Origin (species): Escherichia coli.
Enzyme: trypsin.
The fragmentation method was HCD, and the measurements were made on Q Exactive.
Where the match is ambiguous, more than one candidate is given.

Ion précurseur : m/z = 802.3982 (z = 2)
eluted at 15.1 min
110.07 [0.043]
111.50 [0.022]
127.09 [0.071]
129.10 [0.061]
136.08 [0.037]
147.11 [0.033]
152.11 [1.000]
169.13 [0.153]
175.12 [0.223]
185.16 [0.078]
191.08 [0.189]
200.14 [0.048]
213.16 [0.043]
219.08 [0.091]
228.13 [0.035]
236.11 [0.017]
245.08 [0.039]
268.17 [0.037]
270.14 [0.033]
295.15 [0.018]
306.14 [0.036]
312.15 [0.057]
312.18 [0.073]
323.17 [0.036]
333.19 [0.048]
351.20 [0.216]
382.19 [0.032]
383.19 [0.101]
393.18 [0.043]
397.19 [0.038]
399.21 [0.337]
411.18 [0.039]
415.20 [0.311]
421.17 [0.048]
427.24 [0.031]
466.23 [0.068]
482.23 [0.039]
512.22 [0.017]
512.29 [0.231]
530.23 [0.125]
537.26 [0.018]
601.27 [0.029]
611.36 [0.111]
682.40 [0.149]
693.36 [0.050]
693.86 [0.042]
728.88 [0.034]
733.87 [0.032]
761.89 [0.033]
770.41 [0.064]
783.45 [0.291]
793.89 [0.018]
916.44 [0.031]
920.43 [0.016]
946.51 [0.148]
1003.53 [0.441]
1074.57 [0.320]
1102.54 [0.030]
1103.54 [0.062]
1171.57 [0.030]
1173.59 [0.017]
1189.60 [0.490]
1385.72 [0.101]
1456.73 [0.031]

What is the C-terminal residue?
Arginine [R].

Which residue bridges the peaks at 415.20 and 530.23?
Taking the difference yields 115.03, in agreement with aspartate (D), residue mass 115.03.

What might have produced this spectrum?
M[Oxidation]AK[Crotonyl]DAGYTAVISHR
Probability correct: 99%

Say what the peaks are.
imm. H 110.07, imm. Y 136.08, y1 175.12, VI-CO internal 185.16, a2 191.08, VI internal 213.16, b2 219.08, AK[Crotonyl] internal 268.17, y2-NH3 295.15, K[Crotonyl]D internal 312.15, y2 312.18, b3-CH4SO 351.20, y3-NH3 382.19, AK[Crotonyl]D internal 383.19, AGYT internal 393.18, b3-H2O 397.19, y3 399.21, b3 415.20, b4-CH4SO 466.23, b4-H2O 512.22, y4 512.29, b4 530.23, b5 601.27, y5 611.36, y6 682.40, y12 2+ 693.36, y13 2+ 728.88, y7 783.45, precursor-NH3 2+ 793.89, y8 946.51, y9 1003.53, y10 1074.57, y11 1189.60, y12 1385.72

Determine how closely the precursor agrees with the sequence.
The theoretical value, m/z 802.3985, yields a relative error of -0.4 ppm.

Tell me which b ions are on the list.
b2, b3, b4 and b5.

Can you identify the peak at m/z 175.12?
The signal at m/z 175.12 is annotated y1: the last residue (R), charge 1+.